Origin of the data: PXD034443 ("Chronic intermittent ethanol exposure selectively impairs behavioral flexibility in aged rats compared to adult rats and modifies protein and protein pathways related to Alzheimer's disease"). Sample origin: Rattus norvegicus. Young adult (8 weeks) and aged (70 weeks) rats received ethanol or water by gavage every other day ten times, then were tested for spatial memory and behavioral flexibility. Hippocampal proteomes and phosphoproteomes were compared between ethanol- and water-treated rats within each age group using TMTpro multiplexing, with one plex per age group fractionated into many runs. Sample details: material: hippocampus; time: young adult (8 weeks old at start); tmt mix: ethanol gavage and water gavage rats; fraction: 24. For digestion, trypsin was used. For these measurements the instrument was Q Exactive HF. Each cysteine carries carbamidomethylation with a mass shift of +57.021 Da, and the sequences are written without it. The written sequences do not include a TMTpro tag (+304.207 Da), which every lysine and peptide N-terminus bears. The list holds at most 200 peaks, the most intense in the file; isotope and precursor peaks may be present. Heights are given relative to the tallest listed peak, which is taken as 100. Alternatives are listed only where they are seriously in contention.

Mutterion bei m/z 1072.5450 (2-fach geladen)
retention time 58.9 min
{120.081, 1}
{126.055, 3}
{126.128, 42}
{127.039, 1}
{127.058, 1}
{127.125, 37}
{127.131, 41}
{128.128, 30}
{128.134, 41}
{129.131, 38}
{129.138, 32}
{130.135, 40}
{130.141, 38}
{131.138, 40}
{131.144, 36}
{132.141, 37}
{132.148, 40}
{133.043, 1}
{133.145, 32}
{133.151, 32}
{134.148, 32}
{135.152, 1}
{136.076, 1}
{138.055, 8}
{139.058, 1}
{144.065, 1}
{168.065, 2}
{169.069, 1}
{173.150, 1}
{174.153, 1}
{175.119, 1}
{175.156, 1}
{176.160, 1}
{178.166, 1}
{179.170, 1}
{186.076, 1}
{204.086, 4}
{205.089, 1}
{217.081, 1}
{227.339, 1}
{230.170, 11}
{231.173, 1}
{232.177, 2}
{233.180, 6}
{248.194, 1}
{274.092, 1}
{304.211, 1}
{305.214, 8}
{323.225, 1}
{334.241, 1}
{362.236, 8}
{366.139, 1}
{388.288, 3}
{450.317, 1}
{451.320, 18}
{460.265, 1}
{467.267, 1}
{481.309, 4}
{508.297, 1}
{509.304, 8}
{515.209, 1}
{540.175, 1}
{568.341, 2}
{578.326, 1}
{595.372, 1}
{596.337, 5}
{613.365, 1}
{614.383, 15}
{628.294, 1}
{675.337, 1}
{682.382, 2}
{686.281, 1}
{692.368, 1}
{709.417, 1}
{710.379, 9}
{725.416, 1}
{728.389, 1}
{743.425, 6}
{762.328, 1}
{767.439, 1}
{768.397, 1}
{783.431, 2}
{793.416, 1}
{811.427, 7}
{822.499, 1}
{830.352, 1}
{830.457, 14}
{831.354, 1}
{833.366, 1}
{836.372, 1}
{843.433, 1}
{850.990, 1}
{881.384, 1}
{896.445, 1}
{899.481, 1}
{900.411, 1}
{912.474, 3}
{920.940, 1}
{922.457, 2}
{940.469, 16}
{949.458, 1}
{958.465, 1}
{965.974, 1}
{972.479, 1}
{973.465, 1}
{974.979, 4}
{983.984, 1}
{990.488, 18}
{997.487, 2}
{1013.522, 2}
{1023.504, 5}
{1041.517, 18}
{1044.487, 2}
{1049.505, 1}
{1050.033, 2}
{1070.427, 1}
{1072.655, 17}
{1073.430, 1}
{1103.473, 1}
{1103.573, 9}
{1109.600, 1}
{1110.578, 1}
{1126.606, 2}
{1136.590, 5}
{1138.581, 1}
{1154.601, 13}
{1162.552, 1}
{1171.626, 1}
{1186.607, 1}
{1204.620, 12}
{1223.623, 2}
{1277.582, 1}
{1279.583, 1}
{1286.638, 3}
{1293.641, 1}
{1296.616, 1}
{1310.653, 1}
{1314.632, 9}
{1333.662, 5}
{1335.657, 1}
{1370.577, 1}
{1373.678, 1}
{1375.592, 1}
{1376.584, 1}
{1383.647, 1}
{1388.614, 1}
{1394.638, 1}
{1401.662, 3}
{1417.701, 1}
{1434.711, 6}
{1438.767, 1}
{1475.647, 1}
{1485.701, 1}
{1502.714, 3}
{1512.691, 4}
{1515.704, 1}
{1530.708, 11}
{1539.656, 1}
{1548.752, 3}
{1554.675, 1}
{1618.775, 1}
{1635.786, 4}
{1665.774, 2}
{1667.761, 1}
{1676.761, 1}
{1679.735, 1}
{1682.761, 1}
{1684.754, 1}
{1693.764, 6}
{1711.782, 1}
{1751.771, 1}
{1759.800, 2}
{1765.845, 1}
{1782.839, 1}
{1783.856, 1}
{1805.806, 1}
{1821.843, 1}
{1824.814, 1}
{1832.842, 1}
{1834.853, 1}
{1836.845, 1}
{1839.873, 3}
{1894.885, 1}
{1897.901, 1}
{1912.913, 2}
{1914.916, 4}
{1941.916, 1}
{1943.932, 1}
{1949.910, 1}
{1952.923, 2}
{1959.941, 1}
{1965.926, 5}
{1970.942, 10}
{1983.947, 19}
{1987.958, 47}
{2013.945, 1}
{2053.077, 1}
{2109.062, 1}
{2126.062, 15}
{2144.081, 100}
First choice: GFSNTETLCSEYK
Confidence: high
Chemical formula: C81[13C]14H148N18[15N]4O31S
Monoisotopic mass: 2143.0753 Da
Share of listed intensity explained: 81%
Bond coverage: 12 of 12
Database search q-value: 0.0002
Observed mass: 2143.075 Da
Order taken from the database: none
Annotated peaks: 451.320 is y1, 614.383 is y2, 743.425 is y3, 830.457 is y4, 990.488 is y5, 1103.573 is y6, 1204.620 is y7, 1333.662 is y8, 1434.711 is y9, 1548.752 is y10, 1635.786 is y11, 1782.839 is y12, 362.236 is b1, 509.304 is b2, 596.337 is b3, 710.379 is b4, 811.427 is b5, 940.469 is b6, 1041.517 is b7, 1154.601 is b8, 1314.632 is b9, 1401.662 is b10, 1530.708 is b11, 1693.764 is b12, 725.416 is y3-H2O, 972.479 is y5-H2O, 973.465 is y5-NH3, 1186.607 is y7-H2O, 578.326 is b3-H2O, 692.368 is b4-H2O, 793.416 is b5-H2O, 922.457 is b6-H2O, 1023.504 is b7-H2O, 1136.590 is b8-H2O, 1296.616 is b9-H2O, 1383.647 is b10-H2O, 1512.691 is b11-H2O, 334.241 is a1, 481.309 is a2, 568.341 is a3, 682.382 is a4, 783.431 is a5, 912.474 is a6, 1013.522 is a7, 1126.606 is a8, 1286.638 is a9, 1502.714 is a11, 1665.774 is a12, 2144.081 is prec, 217.081 is int. SE, 540.175 is int. CSEY, 120.081 is imm F, 133.043 is imm C(cam), 136.076 is imm Y, 305.214 is tag ion, 126.128 is tag reporter, 127.125 is tag reporter, 127.131 is tag reporter, 128.128 is tag reporter, 128.134 is tag reporter, 129.131 is tag reporter, 129.138 is tag reporter, 130.135 is tag reporter, 130.141 is tag reporter, 131.138 is tag reporter, 131.144 is tag reporter, 132.141 is tag reporter, 132.148 is tag reporter, 133.145 is tag reporter, 133.151 is tag reporter, 134.148 is tag reporter, 135.152 is tag reporter